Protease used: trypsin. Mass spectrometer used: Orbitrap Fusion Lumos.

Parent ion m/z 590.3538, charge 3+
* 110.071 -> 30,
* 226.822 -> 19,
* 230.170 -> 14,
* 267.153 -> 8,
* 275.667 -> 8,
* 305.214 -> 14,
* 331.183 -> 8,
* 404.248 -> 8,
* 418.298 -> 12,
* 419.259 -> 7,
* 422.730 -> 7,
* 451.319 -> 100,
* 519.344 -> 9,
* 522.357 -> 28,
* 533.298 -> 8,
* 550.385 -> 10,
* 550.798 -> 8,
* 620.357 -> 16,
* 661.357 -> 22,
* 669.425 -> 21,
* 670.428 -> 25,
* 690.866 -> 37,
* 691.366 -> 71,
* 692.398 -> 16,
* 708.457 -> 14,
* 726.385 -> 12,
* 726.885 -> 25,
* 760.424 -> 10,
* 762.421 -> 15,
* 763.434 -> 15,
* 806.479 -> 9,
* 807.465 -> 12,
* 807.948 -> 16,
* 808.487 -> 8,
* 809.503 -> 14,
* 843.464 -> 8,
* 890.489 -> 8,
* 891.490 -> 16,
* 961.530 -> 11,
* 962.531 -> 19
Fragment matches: 451.319 y1+, 708.457 y4+, 809.503 y5+, 419.259 b1+, 533.298 b2+, 661.357 b3+, 760.424 b4+, 843.464 b5-H2O+, 305.214 tag ion
Rank 1: [+304.2071]-NNQVTVTGSLK[+304.2071]
Confidence in the match: 99%
Next best: n/a
PTMs: a TMTpro tag on the N-terminus and a TMTpro tag on K11
Chemical formula: C64[13C]14H135N17[15N]4O24
Calculated monoisotopic mass: 1768.0340 Da
Mass error: +3.1 ppm
Intensity explained: 28%
Backbone bonds with an ion: 7 of 10
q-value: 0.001
Neutral mass: 1768.040 Da
Order taken from the database: T5-V6, G8-L10
Likely co-fragmented peptide: [+304.2071]-ISDAAQAHFAK[+304.2071]/3 at m/z 589.67, with 522.357 y2+, 620.357 b3+, 669.425 y3+, 806.479 y4+, 890.489 b6+, 961.530 b7+